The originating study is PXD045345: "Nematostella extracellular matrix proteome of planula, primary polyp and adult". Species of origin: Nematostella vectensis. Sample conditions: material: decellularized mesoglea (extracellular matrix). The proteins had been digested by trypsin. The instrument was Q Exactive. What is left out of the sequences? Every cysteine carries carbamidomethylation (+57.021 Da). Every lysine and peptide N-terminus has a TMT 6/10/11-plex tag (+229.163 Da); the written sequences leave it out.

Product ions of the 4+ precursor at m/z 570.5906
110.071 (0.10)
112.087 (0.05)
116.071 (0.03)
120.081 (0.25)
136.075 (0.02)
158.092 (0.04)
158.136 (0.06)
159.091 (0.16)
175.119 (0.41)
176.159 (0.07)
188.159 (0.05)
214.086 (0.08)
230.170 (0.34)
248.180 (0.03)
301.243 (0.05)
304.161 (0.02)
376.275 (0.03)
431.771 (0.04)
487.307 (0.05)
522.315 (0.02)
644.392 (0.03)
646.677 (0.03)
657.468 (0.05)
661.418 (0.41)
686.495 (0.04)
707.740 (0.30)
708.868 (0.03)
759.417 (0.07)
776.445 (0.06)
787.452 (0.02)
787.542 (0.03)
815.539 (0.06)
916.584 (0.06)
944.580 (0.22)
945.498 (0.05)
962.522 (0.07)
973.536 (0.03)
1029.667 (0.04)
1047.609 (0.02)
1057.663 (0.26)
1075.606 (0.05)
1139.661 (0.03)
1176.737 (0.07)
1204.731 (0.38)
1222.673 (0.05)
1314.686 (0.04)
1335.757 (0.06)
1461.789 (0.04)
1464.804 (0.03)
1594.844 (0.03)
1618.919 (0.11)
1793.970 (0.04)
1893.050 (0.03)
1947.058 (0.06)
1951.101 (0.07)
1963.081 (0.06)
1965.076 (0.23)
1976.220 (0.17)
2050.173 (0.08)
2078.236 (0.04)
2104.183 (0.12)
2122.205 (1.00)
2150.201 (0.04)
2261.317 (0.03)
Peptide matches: {"VKEELFLWDKER": 0.99}
Modifications: only the fixed ones; Molecular formula: C98[13C]12H174N21[15N]3O27; Precursor mass error: +1.7 ppm; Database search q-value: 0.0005; Protein match: Trimethyllysine dioxygenase, mitochondrial (NEMVEDRAFT_v1g122521, A7SLB9); Residues: 76-87; Protein's organism: Nematostella vectensis; Neutral mass: 2278.333 Da
Fragment ions: 112.087 imm R-17; 120.081 imm F; 158.092 y1-17; 159.091 imm W; 175.119 y1; 230.170 tag ion; 301.243 a1; 304.161 y2; 487.307 internal KE; 644.392 y3-17; 661.418 y3; 686.495 b2; 759.417 y4-17; 776.445 y4; 787.542 a3; 815.539 b3; 916.584 a4; 944.580 b4; 945.498 y5-17; 962.522 y5; 1029.667 a5; 1057.663 b5; 1075.606 y6; 1176.737 a6; 1204.731 b6; 1222.673 y7; 1335.757 y8; 1464.804 y9; 1618.919 b9; 1951.101 y11